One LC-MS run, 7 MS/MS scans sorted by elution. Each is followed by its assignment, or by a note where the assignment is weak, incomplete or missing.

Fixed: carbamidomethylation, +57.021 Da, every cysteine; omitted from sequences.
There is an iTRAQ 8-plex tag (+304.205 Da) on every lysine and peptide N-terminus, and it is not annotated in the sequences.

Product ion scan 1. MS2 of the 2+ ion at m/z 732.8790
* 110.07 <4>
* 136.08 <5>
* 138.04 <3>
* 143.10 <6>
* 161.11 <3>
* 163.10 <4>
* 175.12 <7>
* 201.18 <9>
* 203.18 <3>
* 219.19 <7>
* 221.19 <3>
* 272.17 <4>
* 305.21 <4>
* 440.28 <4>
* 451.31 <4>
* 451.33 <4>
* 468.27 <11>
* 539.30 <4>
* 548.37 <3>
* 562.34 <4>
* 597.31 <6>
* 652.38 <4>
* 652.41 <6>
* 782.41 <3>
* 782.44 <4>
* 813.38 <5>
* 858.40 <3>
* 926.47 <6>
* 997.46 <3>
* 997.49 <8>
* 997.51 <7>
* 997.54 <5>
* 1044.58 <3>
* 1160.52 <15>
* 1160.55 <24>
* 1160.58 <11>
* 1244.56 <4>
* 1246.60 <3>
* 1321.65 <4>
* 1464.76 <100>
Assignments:
m/z 175.12: y1
m/z 597.31: y5
m/z 813.38: y7
m/z 926.47: y8
m/z 997.49: y9
m/z 468.27: b1
m/z 652.41: b3
m/z 440.28: a1
m/z 1464.76: prec
m/z 136.08: imm. Y
Top candidate: YALSESFSTR, 0.99

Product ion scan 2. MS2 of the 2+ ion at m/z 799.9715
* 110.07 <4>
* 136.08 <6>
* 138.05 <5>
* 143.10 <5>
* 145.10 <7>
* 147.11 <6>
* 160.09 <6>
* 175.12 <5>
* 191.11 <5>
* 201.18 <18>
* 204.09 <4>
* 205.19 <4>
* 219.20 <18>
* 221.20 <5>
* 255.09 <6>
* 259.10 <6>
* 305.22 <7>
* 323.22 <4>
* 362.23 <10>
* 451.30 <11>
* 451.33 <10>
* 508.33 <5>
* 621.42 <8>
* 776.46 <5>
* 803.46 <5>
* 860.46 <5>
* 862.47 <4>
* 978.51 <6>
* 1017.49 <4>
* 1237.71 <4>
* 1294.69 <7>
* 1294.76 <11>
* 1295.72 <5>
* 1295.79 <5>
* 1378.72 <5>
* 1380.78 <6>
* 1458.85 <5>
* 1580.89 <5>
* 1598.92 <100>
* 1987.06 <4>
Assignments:
m/z 508.33: y2
m/z 621.42: y3
m/z 1237.71: y9
m/z 362.23: b1
m/z 776.46: b5
m/z 978.51: b7
m/z 1598.92: prec
Top candidate: GPGLFSDIGK, 0.90

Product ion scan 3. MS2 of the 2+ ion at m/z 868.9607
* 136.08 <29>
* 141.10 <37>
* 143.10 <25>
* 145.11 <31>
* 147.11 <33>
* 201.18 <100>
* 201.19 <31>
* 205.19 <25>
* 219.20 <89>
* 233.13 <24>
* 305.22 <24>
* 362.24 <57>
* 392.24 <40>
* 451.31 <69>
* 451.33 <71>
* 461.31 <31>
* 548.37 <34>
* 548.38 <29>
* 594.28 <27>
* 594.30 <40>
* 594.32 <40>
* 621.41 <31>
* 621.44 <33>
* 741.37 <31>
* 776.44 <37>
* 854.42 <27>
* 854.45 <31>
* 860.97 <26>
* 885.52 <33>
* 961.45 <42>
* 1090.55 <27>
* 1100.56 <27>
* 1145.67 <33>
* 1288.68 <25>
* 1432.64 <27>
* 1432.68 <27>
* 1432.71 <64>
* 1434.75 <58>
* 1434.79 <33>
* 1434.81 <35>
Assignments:
m/z 961.45: y8
m/z 362.24: b1
m/z 461.31: b2
m/z 776.44: b5
m/z 1090.55: b8
Top candidate: GVLSDAENLTEER, 0.90

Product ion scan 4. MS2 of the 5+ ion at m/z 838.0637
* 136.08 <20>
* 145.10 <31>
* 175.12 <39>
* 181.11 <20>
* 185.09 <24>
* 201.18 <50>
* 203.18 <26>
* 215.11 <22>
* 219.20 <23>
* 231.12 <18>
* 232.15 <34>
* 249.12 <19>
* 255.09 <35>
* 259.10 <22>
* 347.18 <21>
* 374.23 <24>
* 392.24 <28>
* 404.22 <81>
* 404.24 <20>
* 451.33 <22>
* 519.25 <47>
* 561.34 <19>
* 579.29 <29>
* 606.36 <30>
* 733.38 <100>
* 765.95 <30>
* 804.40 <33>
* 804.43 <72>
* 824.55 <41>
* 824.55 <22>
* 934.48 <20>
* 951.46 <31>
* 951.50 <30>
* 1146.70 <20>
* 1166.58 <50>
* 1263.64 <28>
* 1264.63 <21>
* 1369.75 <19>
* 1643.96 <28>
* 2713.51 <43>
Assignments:
m/z 175.12: y1
m/z 404.22: y4
m/z 519.25: y5
m/z 733.38: y7
m/z 804.43: y8
m/z 951.50: y9
m/z 1166.58: y11
m/z 1263.64: y12
m/z 392.24: b1
m/z 824.55: b2
m/z 1146.70: b5
m/z 765.95: b8²⁺
m/z 1643.96: b9
m/z 2713.51: b18
m/z 215.11: y2-NH3
m/z 934.48: y9-NH3
m/z 579.29: internal PPQQQ
m/z 136.08: imm. Y
Top candidate: SKPPQQQQLYQPFRPPPSPLPSQFATLDTAGR, 0.90

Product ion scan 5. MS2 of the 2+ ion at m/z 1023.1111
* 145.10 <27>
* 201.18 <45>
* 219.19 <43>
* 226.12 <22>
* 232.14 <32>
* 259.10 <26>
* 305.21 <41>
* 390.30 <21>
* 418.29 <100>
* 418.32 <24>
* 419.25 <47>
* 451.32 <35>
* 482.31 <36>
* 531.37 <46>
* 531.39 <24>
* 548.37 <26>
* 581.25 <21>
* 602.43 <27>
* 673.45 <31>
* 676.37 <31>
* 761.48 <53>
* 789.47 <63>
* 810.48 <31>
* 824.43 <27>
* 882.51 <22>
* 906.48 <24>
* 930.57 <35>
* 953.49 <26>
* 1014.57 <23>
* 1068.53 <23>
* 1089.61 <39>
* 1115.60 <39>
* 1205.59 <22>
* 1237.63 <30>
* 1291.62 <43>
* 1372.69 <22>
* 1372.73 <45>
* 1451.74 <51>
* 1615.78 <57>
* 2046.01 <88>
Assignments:
m/z 482.31: y4
m/z 810.48: y8
m/z 1115.60: y11
m/z 1372.73: y13
m/z 418.29: b1
m/z 531.37: b2
m/z 673.45: b4
m/z 930.57: b6
m/z 390.30: a1
m/z 1014.57: prec-NH3²⁺
m/z 305.21: whole tag
Top candidate: LLAAQEYAASAGLPIPR, 0.90

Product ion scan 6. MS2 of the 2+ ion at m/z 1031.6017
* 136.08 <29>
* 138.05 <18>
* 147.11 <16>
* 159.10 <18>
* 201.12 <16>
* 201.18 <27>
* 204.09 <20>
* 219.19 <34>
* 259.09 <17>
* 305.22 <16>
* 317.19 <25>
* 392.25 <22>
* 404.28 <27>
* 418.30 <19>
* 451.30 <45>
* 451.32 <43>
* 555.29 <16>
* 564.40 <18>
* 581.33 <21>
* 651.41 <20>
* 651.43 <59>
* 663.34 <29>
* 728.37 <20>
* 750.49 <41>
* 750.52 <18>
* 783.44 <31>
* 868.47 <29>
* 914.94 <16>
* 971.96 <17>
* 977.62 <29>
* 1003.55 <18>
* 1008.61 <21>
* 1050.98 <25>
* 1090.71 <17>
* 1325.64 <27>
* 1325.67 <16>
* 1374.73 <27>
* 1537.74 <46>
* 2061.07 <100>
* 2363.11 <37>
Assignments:
m/z 783.44: y7
m/z 404.28: b1
m/z 1008.61: b7
m/z 305.22: whole tag
Top candidate: VSAFSVLVGDNPVANLR, 0.60; or something unlisted, 0.40

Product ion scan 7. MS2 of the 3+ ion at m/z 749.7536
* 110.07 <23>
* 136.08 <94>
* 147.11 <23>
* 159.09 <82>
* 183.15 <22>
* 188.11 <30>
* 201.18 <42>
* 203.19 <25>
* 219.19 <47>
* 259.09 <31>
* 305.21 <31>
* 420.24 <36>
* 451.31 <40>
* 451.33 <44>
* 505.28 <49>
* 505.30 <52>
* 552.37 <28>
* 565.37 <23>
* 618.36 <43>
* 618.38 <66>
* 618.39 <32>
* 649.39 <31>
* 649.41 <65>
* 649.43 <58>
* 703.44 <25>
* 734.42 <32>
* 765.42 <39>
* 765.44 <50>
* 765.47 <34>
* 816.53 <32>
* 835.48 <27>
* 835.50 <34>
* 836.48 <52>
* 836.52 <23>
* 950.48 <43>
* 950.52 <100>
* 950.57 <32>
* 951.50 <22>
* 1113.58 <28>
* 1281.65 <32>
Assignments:
m/z 451.33: y1
m/z 552.37: y2
m/z 649.41: y3
m/z 835.50: y4
m/z 505.30: b2
m/z 618.38: b3
m/z 765.44: b4
m/z 836.48: b5
m/z 950.52: b6
m/z 1113.58: b7
m/z 136.08: imm. Y
m/z 159.09: imm. W
m/z 305.21: whole tag
Top candidate: AELFANYVSIWPTK, 0.99

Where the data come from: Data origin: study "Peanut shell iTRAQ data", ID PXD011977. The sample under study is from Arachis hypogaea. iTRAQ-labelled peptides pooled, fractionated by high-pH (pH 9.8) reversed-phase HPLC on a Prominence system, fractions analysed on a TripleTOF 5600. Sample details: run type: fraction series; material: shell; extract: high-pH reversed-phase peptide fraction; itraq channels: mixed treatment conditions. Enzyme: trypsin. Acquired on TripleTOF 5600.